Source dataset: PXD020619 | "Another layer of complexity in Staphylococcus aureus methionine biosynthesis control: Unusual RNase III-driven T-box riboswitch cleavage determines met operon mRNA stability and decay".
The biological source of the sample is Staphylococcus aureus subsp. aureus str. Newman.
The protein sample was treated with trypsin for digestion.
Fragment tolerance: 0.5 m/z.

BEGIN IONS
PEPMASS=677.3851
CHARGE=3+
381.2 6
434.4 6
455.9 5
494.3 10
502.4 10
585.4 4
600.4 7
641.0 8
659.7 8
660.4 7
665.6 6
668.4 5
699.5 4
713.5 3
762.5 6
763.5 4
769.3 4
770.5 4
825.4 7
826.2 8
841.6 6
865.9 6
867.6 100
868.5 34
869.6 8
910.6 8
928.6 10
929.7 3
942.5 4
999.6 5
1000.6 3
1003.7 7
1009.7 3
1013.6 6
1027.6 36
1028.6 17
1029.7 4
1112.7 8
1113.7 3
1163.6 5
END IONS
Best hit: R[Label:13C(6)15N(4)]VDIPSYSVK[Label:13C(6)15N(2)]PGQTISVR[Label:13C(6)15N(4)] (secure, 99%)
Modifications: a heavy SILAC label on R1, a heavy SILAC label on K10 and a heavy SILAC label on R18 | Molecular formula: C70[13C]18H148N16[15N]10O27 | Monoisotopic mass: 2029.1315 Da | Bond coverage: 9 of 17 | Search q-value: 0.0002 | Precursor neutral mass: 2029.133 Da
Identified fragments:
381.2,b3
494.3,b4
502.4,y9++
585.4,y5
659.7,b12++
660.4,b6-H2O
713.5,y6
770.5,y7
841.6,b7
867.6,y8
868.5,y8 iso1
910.6,b8-H2O
928.6,b8
929.7,b8 iso1
1003.7,y9
1027.6,b9
1028.6,b9 iso1
1163.6,b10